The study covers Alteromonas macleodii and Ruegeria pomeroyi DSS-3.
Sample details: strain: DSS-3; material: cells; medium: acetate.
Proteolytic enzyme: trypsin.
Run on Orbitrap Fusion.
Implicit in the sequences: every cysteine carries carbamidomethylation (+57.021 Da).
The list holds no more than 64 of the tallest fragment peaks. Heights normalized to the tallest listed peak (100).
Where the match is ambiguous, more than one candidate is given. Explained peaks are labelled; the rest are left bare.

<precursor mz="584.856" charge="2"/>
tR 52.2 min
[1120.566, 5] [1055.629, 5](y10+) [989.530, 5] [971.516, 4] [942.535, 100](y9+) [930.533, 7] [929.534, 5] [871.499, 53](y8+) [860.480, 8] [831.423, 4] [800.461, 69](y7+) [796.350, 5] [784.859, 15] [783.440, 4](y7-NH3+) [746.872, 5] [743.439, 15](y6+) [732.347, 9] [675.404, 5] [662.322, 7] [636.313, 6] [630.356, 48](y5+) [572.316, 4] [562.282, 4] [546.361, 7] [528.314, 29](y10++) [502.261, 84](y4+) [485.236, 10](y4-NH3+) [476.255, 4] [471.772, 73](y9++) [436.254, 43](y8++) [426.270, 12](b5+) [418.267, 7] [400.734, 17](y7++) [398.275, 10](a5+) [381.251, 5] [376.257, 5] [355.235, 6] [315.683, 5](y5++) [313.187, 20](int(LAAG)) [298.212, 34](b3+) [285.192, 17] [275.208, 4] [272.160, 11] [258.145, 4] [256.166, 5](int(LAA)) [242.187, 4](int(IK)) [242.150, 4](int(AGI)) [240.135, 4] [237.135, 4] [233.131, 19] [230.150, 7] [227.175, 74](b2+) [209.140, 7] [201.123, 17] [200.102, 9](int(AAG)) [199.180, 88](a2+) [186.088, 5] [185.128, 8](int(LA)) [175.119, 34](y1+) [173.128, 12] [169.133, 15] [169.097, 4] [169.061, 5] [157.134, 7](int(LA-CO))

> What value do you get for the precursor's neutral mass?
1167.697 Da, the result of (m/z minus 1.00728) times 2.

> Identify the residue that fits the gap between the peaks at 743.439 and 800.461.
Gap of 57.022 observed, consistent with residue mass 57.021 for glycine (G).

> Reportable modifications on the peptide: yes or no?
None.

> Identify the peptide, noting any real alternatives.
  LLAAGIKPTER, near certain
Likely interfering peptide: M[Oxidation]IDEKMEGGAEGLTKK, 3+, precursor 584.95. Ions: 275.21 y2+ | 376.26 y3+ | 546.36 y5+ | 675.40 y6+ | 860.48 y9+ | 989.53 y10+ | 1120.57 y11+